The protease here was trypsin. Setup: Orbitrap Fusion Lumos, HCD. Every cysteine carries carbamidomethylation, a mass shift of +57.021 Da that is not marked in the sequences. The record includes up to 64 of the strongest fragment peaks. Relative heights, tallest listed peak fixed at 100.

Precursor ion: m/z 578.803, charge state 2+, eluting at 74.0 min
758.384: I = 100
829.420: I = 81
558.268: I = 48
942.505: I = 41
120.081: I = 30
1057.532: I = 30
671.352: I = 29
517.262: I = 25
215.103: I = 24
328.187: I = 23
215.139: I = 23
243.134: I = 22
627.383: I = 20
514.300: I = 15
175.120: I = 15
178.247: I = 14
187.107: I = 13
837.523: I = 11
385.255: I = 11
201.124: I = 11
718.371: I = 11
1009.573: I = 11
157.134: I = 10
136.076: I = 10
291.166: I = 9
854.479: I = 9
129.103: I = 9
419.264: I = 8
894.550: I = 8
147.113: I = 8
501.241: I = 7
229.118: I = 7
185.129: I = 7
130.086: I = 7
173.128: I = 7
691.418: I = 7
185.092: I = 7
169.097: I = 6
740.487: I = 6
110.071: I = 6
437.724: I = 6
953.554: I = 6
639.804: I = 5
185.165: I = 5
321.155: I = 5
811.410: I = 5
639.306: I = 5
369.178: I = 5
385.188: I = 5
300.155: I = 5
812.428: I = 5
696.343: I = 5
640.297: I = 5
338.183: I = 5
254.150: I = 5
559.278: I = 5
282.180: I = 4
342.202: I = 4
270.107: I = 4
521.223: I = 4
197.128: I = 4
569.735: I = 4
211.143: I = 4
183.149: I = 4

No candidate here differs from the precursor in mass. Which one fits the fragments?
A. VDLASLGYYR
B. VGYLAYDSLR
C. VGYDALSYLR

Answer: A
Matched b and y ions: 11 for A, 2 for B and 2 for C.

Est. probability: 99%
Marked peaks: 136.076: Y immonium | 157.134: int LA-CO | 173.128: int SL-CO | 175.120: y1 | 185.129: int LA | 187.107: a2 | 201.124: int SL | 215.103: b2 | 229.118: int DL | 300.155: int DLA | 321.155: y2-NH3 | 328.187: b3 | 338.183: y2 | 501.241: y3 | 558.268: y4 | 671.352: y5 | 758.384: y6 | 811.410: y7-H2O | 829.420: y7 | 942.505: y8 | 1057.532: y9